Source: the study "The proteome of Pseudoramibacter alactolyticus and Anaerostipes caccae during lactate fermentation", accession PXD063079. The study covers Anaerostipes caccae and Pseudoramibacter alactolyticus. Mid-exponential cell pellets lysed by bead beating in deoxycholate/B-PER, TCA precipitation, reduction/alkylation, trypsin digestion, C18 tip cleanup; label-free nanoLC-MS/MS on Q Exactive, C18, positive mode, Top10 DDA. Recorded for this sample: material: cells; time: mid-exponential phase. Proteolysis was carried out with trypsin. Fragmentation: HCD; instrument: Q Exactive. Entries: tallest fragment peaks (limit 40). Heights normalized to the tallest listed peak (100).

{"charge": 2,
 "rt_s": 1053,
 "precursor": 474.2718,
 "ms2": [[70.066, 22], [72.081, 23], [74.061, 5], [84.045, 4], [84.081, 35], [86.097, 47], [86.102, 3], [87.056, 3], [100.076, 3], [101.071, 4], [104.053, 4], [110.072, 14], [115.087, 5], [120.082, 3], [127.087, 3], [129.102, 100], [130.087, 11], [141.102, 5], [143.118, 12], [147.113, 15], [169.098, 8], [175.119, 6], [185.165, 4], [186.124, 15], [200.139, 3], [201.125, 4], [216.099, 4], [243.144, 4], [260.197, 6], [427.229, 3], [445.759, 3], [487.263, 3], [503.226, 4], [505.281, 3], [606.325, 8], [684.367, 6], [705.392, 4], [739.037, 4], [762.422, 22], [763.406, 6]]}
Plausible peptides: {"GKGVTNMLK": "99%"}
Molecular formula: C40H74N12O12S
Calculated monoisotopic mass: 946.5270 Da
Mass error: +2.2 ppm
Intensity explained: 72%
Cleavages seen: 7 of 8
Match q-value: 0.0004
From protein: Pyruvate kinase (pyk, B0M9Z8)
Residues: 469-477
Taxon: Anaerostipes caccae
Measured neutral mass: 946.529 Da
Peak assignments:
72.081,immonium V
74.061,immonium T
84.081,immonium K-NH3
86.097,immonium L/I
87.056,immonium N
104.053,immonium M
129.102,y1-H2O
130.087,y1-NH3
147.113,y1
169.098,b2-NH3
186.124,b2
243.144,b3
260.197,y2
445.759,y8++
505.281,y4
606.325,y5
705.392,y6
762.422,y7